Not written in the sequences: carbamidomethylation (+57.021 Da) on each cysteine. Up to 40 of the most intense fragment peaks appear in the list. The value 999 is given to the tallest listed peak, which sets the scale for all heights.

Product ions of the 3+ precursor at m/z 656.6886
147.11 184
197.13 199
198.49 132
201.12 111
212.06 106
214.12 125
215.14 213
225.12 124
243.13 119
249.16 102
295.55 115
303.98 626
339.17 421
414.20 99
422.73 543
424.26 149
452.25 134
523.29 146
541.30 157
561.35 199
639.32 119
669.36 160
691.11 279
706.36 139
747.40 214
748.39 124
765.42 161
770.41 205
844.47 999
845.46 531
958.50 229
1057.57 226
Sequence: ELNLAQLEVNPGEGIMLK 0.99
Modified residues: none; Chemical formula: C86H146N22O28S; Precursor error: +2.1 ppm; Intensity explained: 59%; Cleavages seen: 9 of 17; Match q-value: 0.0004; Species: Danio rerio; Measured neutral mass: 1967.044 Da
Annotated peaks:
147.11	y1
214.12	int VN
215.14	a2
225.12	b2-H2O
243.13	b2
339.17	b3-H2O
422.73	y8++
452.25	b4-H2O
523.29	b5-H2O
541.30	b5
561.35	y5
669.36	b6
747.40	y7
765.42	b7-NH3
844.47	y8
958.50	y9
1057.57	y10

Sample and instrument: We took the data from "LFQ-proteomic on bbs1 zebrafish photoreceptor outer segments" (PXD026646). Derived from Danio rerio. Experimental condition: material: photoreceptor outer segments (retina); genotype: bbs1 knockout; time: adult, 5 months; extract: sucrose gradient enriched outer segments. Proteins were digested with trypsin. Fragmentation: HCD; instrument: Q Exactive HF.